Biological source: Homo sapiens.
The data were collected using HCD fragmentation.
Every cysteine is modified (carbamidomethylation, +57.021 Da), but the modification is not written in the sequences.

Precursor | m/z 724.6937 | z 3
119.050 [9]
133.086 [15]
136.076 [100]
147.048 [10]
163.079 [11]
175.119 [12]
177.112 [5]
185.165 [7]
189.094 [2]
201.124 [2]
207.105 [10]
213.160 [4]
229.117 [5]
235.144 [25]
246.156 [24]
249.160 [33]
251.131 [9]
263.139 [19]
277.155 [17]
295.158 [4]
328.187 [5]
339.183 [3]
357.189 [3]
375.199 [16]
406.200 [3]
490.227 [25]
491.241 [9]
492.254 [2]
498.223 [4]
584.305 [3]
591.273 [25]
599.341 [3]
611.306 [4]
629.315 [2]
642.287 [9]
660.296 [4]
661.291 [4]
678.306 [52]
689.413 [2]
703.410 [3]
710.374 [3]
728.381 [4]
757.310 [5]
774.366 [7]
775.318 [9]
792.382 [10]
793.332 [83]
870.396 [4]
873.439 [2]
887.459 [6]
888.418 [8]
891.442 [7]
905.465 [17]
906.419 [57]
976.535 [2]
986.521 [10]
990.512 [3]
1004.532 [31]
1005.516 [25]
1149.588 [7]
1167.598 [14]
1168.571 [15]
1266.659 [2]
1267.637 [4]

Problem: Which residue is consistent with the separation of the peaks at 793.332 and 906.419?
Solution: The residue mass of leucine or isoleucine (L/I) is 113.084, which matches the gap of 113.087.

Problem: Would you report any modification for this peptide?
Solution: No.

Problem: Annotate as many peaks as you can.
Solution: 136.076 Imm-Y; 175.119 y(1); 185.165 internal LV-28; 201.124 internal DI-28; 213.160 internal LV; 229.117 internal DI; 235.144 internal VY-28; 246.156 y(2); 249.160 a(2); 263.139 internal VY; 277.155 b(2); 328.187 internal VLD; 357.189 y(3)-18; 375.199 y(3); 406.200 b(3); 490.227 y(4); 591.273 y(5); 660.296 y(6)-18; 661.291 b(6)-18; 678.306 y(6); 774.366 b(7)-18; 775.318 y(7)-18; 792.382 b(7); 793.332 y(7); 887.459 b(8)-18; 888.418 y(8)-18; 905.465 b(8); 906.419 y(8); 976.535 a(9); 986.521 b(9)-18; 1004.532 b(9); 1149.588 b(10)-18; 1167.598 b(10); 1266.659 b(11)

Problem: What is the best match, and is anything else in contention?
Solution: YLEGTDILVYVLDSTDEAR, confident, 99%